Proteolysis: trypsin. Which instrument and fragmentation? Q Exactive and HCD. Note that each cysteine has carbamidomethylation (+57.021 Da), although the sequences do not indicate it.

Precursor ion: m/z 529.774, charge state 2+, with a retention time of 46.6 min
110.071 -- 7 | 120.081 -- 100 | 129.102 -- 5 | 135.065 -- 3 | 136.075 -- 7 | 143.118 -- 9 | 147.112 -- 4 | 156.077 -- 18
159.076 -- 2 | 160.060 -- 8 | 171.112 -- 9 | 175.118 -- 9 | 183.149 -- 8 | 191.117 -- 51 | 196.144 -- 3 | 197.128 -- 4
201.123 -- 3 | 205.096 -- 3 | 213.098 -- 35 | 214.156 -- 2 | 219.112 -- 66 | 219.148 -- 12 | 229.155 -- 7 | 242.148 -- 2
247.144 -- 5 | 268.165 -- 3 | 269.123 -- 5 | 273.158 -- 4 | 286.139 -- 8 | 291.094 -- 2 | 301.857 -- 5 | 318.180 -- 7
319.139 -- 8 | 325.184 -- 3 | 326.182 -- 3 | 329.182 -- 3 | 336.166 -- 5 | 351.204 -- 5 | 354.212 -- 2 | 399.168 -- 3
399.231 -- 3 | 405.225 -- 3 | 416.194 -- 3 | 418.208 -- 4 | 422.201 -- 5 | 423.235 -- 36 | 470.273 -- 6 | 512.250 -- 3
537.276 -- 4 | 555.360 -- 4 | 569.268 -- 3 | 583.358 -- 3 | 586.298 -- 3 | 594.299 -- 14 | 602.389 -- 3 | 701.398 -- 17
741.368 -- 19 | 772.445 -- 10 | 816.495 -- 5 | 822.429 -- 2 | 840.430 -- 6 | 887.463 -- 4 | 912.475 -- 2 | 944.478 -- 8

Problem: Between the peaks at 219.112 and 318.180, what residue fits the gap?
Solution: Here the gap is 99.068, a match for valine (V) with its residue mass of 99.068.

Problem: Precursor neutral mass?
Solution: With 1.00728 as the proton mass, (m/z − 1.00728) × 2 = 1057.533 Da.

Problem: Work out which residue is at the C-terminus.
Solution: Histidine (H).

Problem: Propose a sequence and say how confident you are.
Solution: FAVFGNPIGH - 99%

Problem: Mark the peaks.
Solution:
- immonium H, 110.071
- immonium F, 120.081
- AV-CO internal, 143.118
- y1, 156.077
- AV internal, 171.112
- a2, 191.117
- FG internal, 205.096
- y2, 213.098
- b2, 219.112
- VF-CO internal, 219.148
- VF internal, 247.144
- PIG internal, 268.165
- GNP internal, 269.123
- b3, 318.180
- FGN internal, 319.139
- y3, 326.182
- y4-H2O, 405.225
- FGNP internal, 416.194
- VFGN internal, 418.208
- y4, 423.235
- y5, 537.276
- y6, 594.299
- y7, 741.368
- y8, 840.430

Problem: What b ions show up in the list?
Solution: b2 and b3.